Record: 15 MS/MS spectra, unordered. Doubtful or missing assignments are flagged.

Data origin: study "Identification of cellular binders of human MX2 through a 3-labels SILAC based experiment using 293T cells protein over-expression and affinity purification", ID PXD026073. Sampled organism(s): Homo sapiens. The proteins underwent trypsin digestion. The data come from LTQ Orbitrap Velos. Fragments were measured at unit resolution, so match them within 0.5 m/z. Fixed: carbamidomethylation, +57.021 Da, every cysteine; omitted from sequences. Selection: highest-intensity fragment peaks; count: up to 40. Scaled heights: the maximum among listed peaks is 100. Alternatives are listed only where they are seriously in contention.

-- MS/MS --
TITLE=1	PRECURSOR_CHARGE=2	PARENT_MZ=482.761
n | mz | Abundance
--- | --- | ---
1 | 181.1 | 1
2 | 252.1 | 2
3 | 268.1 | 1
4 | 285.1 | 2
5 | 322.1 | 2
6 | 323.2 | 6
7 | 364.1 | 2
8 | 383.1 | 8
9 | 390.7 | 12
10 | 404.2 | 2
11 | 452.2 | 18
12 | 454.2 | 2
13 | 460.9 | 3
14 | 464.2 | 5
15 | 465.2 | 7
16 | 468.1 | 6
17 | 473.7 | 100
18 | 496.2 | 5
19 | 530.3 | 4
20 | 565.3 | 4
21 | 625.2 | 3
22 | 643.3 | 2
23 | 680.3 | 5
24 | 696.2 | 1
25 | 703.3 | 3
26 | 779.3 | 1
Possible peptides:
* QGVDIEAAR[Label:13C(6)] (99%)
Stretches of unproven order: Q1-V3
Identified fragments: 181.1: y1 +R[Label:13C(6)], 252.1: y2 +A, 323.2: y3 +A, 452.2: y4 +E, 565.3: y5 +I, 680.3: y6 +D, 285.1: b3 +QGV, 268.1: b3-NH3, 383.1: b4-NH3, 496.2: b5-NH3, 625.2: b6-NH3, 696.2: b7-NH3, 473.7: precursor-H2O²⁺

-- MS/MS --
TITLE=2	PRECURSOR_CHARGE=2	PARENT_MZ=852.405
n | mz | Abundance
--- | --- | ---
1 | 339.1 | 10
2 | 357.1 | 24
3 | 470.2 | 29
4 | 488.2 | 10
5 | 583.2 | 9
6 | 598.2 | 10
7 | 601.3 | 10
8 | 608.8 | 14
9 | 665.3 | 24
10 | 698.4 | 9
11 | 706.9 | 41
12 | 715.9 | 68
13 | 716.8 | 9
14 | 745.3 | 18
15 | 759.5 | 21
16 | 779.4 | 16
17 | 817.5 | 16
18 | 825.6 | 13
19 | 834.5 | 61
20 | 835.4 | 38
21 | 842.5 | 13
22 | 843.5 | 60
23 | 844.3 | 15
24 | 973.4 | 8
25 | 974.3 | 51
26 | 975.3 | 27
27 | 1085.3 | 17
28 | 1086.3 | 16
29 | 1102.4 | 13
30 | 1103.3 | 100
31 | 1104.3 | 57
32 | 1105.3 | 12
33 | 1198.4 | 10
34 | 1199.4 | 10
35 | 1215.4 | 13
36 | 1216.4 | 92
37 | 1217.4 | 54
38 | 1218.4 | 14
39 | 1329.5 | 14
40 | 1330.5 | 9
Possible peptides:
* WSTIIENN[Deamidated]FQEGHK (80%)
* WSTIIEN[Deamidated]NFQEGHK (15%)
The doubt is over which residue is modified.
Identified fragments (best match): 598.2: y5, 745.3: y6 +F, 974.3: y8 +NN[Deamidated], 1103.3: y9 +E, 1216.4: y10 +I, 608.8: y10²⁺, 1329.5: y11 +I, 665.3: y11²⁺, 715.9: y12²⁺ +T, 759.5: y13²⁺ +S, 488.2: b4, 601.3: b5 +I, 779.4: b13²⁺, 1085.3: y9-H2O, 1198.4: y10-H2O, 1199.4: y10-NH3, 706.9: y12-H2O²⁺, 357.1: b3-H2O, 583.2: b5-H2O, 470.2: y4 or b4-H2O, 843.5: precursor-H2O²⁺, 975.3: y8+i, 1104.3: y9+i, 1217.4: y10+i, 1330.5: y11+i

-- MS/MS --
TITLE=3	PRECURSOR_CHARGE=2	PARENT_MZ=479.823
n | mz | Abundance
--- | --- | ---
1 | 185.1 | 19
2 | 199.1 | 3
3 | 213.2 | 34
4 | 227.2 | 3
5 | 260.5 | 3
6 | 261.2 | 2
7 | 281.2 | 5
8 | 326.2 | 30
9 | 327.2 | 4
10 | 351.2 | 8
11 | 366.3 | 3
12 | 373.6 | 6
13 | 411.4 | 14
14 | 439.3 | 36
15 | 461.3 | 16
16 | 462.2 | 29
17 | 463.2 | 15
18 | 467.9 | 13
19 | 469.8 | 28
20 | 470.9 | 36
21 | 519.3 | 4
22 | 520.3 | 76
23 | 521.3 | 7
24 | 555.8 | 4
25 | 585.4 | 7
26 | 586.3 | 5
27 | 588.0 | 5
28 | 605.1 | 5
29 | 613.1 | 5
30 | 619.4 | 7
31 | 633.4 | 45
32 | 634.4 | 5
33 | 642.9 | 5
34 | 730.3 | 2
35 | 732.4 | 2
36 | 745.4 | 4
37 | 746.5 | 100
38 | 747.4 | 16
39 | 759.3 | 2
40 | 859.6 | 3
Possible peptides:
* VLLLPLER[Label:13C(6)] (99%)
Stretches of unproven order: P5-R8
Identified fragments: 520.3: y4, 633.4: y5 +L, 746.5: y6 +L, 859.6: y7 +L, 213.2: b2 +VL, 326.2: b3 +L, 439.3: b4 +L, 519.3: b5-NH3, 185.1: a2, 411.4: a4, 470.9: precursor-H2O²⁺, 521.3: y4+i, 634.4: y5+i, 747.4: y6+i

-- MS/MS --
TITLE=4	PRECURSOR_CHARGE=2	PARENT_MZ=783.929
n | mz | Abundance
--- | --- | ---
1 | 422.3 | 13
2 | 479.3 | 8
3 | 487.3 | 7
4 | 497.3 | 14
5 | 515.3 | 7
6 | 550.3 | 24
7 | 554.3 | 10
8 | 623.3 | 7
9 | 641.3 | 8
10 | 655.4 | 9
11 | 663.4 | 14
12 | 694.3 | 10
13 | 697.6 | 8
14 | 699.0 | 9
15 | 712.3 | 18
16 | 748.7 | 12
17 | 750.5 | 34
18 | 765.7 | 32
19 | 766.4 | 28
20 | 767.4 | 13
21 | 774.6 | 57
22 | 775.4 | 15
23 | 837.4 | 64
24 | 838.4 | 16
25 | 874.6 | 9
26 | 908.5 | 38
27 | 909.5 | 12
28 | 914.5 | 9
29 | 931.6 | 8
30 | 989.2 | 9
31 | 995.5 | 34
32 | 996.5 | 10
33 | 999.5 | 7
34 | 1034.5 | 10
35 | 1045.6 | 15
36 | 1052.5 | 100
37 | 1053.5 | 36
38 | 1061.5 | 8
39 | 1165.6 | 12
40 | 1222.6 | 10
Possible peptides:
* LGSSGLGSASSIQAAVR[Label:13C(6)] (99%)
Stretches of unproven order: L1-G2, A14-R17
Identified fragments: 422.3: y4, 550.3: y5 +Q, 663.4: y6 +I, 750.5: y7 +S, 837.4: y8 +S, 908.5: y9 +A, 995.5: y10 +S, 1052.5: y11 +G, 1165.6: y12 +L, 1222.6: y13 +G, 655.4: y14²⁺ +S, 699.0: y15²⁺ +S, 515.3: b6, 1034.5: y11-H2O, 497.3: b6-H2O, 554.3: b7-H2O, 641.3: b8-H2O, 712.3: b9-H2O, 999.5: b12-H2O, 487.3: a6, 774.6: precursor-H2O²⁺, 838.4: y8+i, 909.5: y9+i, 996.5: y10+i, 1053.5: y11+i

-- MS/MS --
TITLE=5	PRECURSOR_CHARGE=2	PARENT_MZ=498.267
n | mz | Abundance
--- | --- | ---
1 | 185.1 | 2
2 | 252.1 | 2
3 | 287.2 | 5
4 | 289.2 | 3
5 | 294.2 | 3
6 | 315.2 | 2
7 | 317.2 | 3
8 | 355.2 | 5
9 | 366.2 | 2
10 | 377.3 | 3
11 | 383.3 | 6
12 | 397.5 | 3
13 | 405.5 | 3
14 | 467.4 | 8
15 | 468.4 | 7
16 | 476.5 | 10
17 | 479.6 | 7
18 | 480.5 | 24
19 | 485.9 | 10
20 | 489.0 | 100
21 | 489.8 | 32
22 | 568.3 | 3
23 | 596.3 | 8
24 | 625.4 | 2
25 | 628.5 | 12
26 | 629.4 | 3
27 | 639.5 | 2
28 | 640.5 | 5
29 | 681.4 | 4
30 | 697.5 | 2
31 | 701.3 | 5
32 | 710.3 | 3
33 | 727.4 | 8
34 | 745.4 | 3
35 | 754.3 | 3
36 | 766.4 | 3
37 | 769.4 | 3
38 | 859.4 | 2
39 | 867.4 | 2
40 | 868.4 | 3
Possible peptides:
* QTGIETPNK[Label:13C(6)15N(2)] (90%)
Stretches of unproven order: N8-K9
Identified fragments: 366.2: y3 +PNK[Label:13C(6)15N(2)], 467.4: y4 +T, 596.3: y5 +E, 766.4: y7 +GI, 867.4: y8 +T, 287.2: b3 +QTG, 727.4: b7, 252.1: y2-NH3, 383.3: b4-NH3, 710.3: b7-NH3, 489.0: precursor-H2O²⁺

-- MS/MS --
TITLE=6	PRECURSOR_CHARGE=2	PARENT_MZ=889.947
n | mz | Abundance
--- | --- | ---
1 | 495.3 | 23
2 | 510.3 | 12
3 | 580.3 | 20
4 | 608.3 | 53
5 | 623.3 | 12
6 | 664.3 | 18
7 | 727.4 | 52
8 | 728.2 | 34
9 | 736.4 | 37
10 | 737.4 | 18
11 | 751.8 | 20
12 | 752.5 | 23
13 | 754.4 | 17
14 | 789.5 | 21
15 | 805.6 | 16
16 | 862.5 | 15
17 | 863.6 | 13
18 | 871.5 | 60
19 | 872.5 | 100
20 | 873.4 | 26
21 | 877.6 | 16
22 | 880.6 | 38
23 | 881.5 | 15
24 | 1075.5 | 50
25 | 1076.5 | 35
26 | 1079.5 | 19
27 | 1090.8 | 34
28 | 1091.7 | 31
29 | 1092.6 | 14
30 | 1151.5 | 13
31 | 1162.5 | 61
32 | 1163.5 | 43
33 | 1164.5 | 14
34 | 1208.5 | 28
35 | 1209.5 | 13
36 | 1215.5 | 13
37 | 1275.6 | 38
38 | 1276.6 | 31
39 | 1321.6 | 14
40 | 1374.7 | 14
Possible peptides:
* SNQQLENDLNLMDIK[Label:2H(4)] (90%)
Stretches of unproven order: S1-N2, N7-N10, M12-K15
Identified fragments: 510.3: y4, 623.3: y5 +L, 1079.5: y9, 1208.5: y10 +E, 1321.6: y11 +L, 789.5: y13²⁺ +QQ, 880.6: precursor-H2O²⁺, 1209.5: y10+i

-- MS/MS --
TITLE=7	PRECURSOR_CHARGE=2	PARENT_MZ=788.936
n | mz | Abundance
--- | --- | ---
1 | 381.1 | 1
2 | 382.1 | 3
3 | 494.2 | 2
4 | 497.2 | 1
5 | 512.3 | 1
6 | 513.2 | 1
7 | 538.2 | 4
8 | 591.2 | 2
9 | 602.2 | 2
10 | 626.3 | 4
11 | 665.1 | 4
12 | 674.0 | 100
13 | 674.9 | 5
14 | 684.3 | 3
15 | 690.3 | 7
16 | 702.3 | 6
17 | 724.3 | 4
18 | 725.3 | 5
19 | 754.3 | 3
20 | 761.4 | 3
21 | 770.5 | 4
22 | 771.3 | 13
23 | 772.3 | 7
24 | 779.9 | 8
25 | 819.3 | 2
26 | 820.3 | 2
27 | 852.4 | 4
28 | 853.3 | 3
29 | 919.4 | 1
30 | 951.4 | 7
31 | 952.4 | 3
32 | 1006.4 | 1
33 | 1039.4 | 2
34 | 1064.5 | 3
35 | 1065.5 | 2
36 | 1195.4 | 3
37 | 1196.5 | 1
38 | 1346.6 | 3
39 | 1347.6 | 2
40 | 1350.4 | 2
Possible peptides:
* VMPNAIVQSVGVSSGK[Label:2H(4)] (90%)
Stretches of unproven order: V1-M2, P3-A5, S9-V10, G11-V12, S13-K16
Identified fragments: 382.1: y4, 538.2: y6 +GV, 724.3: y8 +SV, 852.4: y9 +Q, 951.4: y10 +V, 1064.5: y11 +I, 1346.6: y14 +PNA, 674.0: y14²⁺, 626.3: b6, 725.3: b7 +V, 853.3: b8 +Q, 1195.4: b12, 779.9: precursor-H2O²⁺, 952.4: y10+i, 1065.5: y11+i, 1196.5: b12+i, 1347.6: y14+i

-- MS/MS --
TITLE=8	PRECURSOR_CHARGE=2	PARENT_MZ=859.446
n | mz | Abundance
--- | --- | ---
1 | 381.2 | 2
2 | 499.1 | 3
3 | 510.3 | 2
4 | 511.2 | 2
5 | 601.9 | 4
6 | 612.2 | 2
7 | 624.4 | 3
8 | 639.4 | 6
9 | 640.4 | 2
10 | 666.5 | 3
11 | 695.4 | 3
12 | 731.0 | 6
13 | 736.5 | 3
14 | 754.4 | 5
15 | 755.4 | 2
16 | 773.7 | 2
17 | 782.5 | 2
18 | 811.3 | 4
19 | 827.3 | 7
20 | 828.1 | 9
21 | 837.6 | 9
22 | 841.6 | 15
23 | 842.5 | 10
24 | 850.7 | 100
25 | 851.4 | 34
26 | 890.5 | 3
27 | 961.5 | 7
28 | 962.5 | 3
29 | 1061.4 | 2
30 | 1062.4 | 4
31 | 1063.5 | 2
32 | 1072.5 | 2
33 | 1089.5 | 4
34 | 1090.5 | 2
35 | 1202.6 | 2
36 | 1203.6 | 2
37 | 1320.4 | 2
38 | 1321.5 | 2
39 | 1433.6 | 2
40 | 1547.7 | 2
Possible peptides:
* QEEELQAK[Label:13C(6)15N(2)]DEELLK[Label:13C(6)15N(2)] (99%)
Stretches of unproven order: Q1-E2
Identified fragments: 381.2: y3 +LLK[Label:13C(6)15N(2)], 510.3: y4 +E, 639.4: y5 +E, 754.4: y6 +D, 890.5: y7 +K[Label:13C(6)15N(2)], 961.5: y8 +A, 1089.5: y9 +Q, 1202.6: y10 +L, 601.9: y10²⁺, 666.5: y11²⁺ +E, 731.0: y12²⁺ +E, 782.5: b13²⁺, 1072.5: y9-NH3, 499.1: b4-NH3, 612.2: b5-NH3, 811.3: b7-NH3, 1061.4: b9-H2O, 1062.4: b9-NH3, 1320.4: b11-NH3, 1433.6: b12-NH3, 850.7: precursor-H2O²⁺, 640.4: y5+i, 755.4: y6+i, 962.5: y8+i, 1063.5: b9-NH3+i, 1090.5: y9+i, 1203.6: y10+i, 1321.5: b11-NH3+i

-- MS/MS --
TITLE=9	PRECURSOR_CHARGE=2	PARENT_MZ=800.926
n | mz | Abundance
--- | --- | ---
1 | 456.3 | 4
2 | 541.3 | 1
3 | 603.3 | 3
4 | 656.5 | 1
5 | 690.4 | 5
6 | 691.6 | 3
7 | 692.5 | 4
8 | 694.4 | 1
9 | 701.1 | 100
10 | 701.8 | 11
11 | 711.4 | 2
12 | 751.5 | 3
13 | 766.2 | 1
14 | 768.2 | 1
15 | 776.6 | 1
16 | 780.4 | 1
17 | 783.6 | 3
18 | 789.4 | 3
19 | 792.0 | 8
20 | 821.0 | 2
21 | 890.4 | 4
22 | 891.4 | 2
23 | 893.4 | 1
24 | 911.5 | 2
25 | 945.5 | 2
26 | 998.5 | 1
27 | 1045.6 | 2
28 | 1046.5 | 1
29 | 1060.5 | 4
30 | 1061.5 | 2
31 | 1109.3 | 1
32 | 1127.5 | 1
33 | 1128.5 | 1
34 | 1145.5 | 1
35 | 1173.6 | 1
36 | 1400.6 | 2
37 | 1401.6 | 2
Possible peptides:
* VTPNEGLTVSFPFGK[Label:13C(6)15N(2)] (99%)
Stretches of unproven order: P3-E5, G6-L7, P12-K15
Identified fragments: 456.3: y4, 603.3: y5 +F, 690.4: y6 +S, 789.4: y7 +V, 890.4: y8 +T, 1060.5: y10 +GL, 1400.6: y13 +PNE, 701.1: y13²⁺, 751.5: y14²⁺ +T, 541.3: b5, 711.4: b7 +GL, 911.5: b9 +TV, 998.5: b10 +S, 1145.5: b11 +F, 893.4: b9-H2O, 1127.5: b11-H2O, 792.0: precursor-H2O²⁺, 891.4: y8+i, 1061.5: y10+i, 1401.6: y13+i

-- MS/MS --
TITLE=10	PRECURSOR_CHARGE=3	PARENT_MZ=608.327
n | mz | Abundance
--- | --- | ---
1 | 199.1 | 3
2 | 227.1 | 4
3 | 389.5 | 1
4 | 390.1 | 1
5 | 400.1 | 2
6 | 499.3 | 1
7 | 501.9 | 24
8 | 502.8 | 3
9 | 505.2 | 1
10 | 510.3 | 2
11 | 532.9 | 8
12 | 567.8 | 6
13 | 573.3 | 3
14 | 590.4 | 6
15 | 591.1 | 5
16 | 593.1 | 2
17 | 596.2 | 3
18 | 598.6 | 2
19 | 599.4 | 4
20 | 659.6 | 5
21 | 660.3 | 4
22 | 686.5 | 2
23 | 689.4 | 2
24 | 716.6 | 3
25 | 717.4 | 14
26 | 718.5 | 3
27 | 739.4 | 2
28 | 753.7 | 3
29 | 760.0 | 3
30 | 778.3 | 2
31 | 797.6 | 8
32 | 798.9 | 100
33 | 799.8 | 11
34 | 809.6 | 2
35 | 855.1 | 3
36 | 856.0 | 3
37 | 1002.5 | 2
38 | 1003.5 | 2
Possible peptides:
* LLYDLADQLHAAVGASR[Label:13C(6)15N(4)] (99%)
Stretches of unproven order: D4-A6, Q8-L9, H10-A12, V13-R17
Identified fragments: 499.3: y5, 778.3: y8 +HAA, 510.3: y10²⁺ +QL, 567.8: y11²⁺ +D, 717.4: y14²⁺ +DLA, 798.9: y15²⁺ +Y, 227.1: b2 +LL, 689.4: b6, 1002.5: y10-NH3, 199.1: a2, 590.4: a5

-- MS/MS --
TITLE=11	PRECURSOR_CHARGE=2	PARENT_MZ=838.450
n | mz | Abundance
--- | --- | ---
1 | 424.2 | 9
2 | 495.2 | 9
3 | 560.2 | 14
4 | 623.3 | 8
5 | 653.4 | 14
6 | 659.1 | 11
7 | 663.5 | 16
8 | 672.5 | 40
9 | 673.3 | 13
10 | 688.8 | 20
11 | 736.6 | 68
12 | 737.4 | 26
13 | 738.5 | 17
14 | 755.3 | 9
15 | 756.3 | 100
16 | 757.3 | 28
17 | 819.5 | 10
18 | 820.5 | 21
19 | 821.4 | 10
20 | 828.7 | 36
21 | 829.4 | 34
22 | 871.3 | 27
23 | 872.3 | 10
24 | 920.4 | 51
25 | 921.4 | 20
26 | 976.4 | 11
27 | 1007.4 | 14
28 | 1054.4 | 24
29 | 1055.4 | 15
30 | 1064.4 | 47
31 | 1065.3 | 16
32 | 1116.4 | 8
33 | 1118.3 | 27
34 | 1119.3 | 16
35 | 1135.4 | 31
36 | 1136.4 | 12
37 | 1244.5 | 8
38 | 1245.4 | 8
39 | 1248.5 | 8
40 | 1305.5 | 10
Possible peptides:
* VTVAGLAGK[Label:13C(6)15N(2)]DPVQCSR[Label:13C(6)15N(4)] (99%)
Stretches of unproven order: V1-V3, C14-R16
Identified fragments: 560.2: y4, 659.1: y5 +V, 756.3: y6 +P, 871.3: y7 +D, 1007.4: y8 +K[Label:13C(6)15N(2)], 1064.4: y9 +G, 1135.4: y10 +A, 1248.5: y11 +L, 1305.5: y12 +G, 653.4: y12²⁺, 688.8: y13²⁺ +A, 920.4: b10, 1116.4: b12 +PV, 1244.5: b13 +Q, 495.2: y8-H2O²⁺, 829.4: precursor-H2O²⁺, 757.3: y6+i, 872.3: y7+i, 921.4: b10+i, 1065.3: y9+i, 1136.4: y10+i, 1245.4: b13+i

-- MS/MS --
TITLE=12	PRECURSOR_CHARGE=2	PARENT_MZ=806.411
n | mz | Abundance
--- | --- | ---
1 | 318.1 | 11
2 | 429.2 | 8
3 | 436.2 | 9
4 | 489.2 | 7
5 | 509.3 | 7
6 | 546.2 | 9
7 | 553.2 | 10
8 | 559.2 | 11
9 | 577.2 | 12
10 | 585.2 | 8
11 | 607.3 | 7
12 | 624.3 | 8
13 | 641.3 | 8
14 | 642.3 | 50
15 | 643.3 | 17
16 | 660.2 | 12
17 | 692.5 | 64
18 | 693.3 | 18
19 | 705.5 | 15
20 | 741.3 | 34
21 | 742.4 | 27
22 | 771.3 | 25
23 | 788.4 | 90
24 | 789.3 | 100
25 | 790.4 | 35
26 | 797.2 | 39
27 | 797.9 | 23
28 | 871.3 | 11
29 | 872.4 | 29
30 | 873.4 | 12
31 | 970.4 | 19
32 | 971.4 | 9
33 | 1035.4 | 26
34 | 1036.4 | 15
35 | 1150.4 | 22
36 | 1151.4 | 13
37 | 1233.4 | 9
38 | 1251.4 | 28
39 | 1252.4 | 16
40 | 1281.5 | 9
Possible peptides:
* IDK[Label:2H(4)]TDYMVGSYGPR[Label:13C(6)] (99%)
Stretches of unproven order: I1-D2, S10-R14
Identified fragments: 585.2: y5, 642.3: y6 +G, 741.3: y7 +V, 872.4: y8 +M, 1035.4: y9 +Y, 1150.4: y10 +D, 1251.4: y11 +T, 692.5: y12²⁺ +K[Label:2H(4)], 577.2: b5, 871.3: b7 +YM, 436.2: b7²⁺, 970.4: b8 +V, 318.1: y3-NH3, 624.3: y6-H2O, 509.3: y9-H2O²⁺, 1233.4: y11-H2O, 559.2: b5-H2O, 797.2: precursor-H2O²⁺, 643.3: y6+i, 873.4: y8+i, 971.4: b8+i, 1036.4: y9+i, 1151.4: y10+i, 1252.4: y11+i

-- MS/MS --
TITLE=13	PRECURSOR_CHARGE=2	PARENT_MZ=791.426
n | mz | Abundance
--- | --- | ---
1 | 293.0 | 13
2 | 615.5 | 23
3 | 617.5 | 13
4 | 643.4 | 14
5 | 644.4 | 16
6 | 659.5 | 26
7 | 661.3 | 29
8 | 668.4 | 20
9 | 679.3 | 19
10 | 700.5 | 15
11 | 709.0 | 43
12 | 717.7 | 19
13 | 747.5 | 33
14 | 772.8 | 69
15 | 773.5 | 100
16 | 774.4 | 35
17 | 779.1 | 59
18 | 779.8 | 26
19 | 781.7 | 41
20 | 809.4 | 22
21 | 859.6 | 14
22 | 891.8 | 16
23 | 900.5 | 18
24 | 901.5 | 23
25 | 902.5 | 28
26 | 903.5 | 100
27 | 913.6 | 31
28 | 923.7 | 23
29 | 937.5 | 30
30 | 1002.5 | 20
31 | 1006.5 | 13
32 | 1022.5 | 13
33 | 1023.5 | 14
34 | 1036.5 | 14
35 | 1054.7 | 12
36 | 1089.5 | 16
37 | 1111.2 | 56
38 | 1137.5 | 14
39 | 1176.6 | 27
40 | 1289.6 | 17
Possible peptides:
* YEISSVPTFLFFK[Label:2H(4)] (99%)
Stretches of unproven order: Y1-E2, P7-L10, F11-K13
Identified fragments: 903.5: y7, 1002.5: y8 +V, 1089.5: y9 +S, 1176.6: y10 +S, 1289.6: y11 +I, 293.0: b2 +YE, 679.3: b6, 1137.5: b10, 661.3: b6-H2O, 1006.5: b9-H2O

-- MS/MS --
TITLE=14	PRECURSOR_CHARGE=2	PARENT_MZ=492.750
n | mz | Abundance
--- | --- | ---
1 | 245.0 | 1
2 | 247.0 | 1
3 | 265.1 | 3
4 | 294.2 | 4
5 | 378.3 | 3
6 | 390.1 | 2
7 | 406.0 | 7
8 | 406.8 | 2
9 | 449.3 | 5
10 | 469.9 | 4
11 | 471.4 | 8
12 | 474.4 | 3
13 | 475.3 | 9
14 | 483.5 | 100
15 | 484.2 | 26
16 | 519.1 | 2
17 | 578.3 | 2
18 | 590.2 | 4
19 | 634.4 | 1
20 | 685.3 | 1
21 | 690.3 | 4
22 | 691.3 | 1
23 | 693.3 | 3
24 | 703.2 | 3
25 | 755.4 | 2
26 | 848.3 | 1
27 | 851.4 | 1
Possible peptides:
* QYDEALNK[Label:2H(4)] (99%)
Stretches of unproven order: Q1-Y2, D3-E4, N7-K8
Identified fragments: 265.1: y2 +NK[Label:2H(4)], 378.3: y3 +L, 449.3: y4 +A, 693.3: y6 +DE, 390.1: b3-NH3, 519.1: b4-NH3, 590.2: b5-NH3, 703.2: b6-NH3, 483.5: precursor-H2O²⁺

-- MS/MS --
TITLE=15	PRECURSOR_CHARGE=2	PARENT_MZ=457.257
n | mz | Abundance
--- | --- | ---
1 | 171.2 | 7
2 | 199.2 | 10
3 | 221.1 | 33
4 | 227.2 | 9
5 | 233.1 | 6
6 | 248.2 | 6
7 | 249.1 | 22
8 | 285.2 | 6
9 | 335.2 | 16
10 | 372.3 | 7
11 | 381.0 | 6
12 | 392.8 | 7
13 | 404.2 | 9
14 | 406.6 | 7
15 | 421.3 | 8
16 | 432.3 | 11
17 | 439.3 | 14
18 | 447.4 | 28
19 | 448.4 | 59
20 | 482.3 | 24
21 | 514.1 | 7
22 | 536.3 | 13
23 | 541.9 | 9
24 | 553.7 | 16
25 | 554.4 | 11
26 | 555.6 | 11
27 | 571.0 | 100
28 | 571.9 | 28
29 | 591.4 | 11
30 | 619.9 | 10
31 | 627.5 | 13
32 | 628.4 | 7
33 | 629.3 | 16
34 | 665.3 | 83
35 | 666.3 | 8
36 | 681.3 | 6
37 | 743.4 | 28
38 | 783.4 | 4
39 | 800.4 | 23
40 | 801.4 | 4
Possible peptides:
* LGNFFSPK[Label:2H(4)] (99%)
Stretches of unproven order: P7-K8
Identified fragments: 248.2: y2 +PK[Label:2H(4)], 335.2: y3 +S, 482.3: y4 +F, 629.3: y5 +F, 743.4: y6 +N, 372.3: y6²⁺, 800.4: y7 +G, 171.2: b2 +LG, 285.2: b3 +N, 432.3: b4 +F, 783.4: y7-NH3, 404.2: a4, 448.4: precursor-H2O²⁺, 801.4: y7+i